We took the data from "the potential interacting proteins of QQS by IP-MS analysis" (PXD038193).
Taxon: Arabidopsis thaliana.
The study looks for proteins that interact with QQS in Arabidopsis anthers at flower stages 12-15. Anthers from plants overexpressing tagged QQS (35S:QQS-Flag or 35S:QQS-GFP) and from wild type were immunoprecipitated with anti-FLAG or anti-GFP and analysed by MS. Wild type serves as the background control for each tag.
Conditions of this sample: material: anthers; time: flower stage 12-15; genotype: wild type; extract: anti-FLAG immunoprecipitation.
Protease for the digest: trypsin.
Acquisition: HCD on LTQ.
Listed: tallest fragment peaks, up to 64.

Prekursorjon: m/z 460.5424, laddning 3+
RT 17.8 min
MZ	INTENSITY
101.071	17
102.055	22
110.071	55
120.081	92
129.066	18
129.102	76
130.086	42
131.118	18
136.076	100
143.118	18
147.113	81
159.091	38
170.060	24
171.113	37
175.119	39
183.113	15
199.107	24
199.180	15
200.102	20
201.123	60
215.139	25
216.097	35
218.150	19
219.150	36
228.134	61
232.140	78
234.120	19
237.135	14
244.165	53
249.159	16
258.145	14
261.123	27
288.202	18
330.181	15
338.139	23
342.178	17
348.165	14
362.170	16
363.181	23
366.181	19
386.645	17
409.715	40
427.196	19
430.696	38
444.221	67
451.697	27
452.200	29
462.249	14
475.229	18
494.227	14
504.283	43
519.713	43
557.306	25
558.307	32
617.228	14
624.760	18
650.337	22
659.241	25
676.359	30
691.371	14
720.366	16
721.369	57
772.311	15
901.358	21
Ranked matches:
1. LEVHEYDMSEK (0.98)
Mods: none
Molecular formula: C59H90N14O22S
Error: -1.5 ppm
Ions assigned:
- imm(Y), 136.08
- y1, 147.11
- y1-H2O, 129.10
- imm(H), 110.07
- y8++, 519.71
- y1-NH3, 130.09
- a2, 215.14
- imm(E), 102.06
- y7, 901.36
- y10-H2O++, 624.76
- y6, 772.31
- y2-H2O, 258.15
- y4, 494.23